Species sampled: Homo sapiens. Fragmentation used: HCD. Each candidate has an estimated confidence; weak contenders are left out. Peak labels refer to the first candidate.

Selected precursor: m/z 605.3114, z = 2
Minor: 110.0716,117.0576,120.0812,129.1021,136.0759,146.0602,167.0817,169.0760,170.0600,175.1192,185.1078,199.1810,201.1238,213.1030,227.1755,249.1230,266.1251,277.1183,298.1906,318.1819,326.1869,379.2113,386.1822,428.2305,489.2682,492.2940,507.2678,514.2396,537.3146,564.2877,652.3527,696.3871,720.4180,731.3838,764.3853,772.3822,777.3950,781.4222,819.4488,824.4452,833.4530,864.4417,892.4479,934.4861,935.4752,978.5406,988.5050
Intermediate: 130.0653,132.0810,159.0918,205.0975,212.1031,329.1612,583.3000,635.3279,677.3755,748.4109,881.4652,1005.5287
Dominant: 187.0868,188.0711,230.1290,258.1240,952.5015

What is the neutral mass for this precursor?
Subtract 1.00728 from the m/z and multiply the result by 2: 1208.608 Da.

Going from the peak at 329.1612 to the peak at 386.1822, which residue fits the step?
Taking the difference yields 57.0210, in agreement with glycine (G), residue mass 57.0215.

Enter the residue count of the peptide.
The peptide is 10 residues long.

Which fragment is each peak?
110.0716 (imm. H), 159.0918 (imm. W), 187.0868 (y1-H2O), 205.0975 (y1), 230.1290 (a2), 258.1240 (b2), 266.1251 (int. HQ), 318.1819 (y2), 329.1612 (b3), 379.2113 (int. QLH), 386.1822 (b4), 428.2305 (y3-H2O), 492.2940 (int. LHQL), 507.2678 (int. QLHQ), 514.2396 (b5), 583.3000 (y4), 696.3871 (y5), 764.3853 (b7), 824.4452 (y6), 864.4417 (y7-NH3), 881.4652 (y7), 892.4479 (b8), 935.4752 (y8-NH3), 952.5015 (y8), 988.5050 (b9-NH3), 1005.5287 (b9)

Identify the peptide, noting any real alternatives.
AWAGQLHQLW
Est. probability: 99%

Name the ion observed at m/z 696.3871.
The peak at m/z 696.3871 is y5: the last 5 residues (LHQLW), charge 1+.

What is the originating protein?
Trehalase (TREH, O43280), residues 126 to 135.

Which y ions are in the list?
y1, y2, y4, y5, y6, y7 and y8.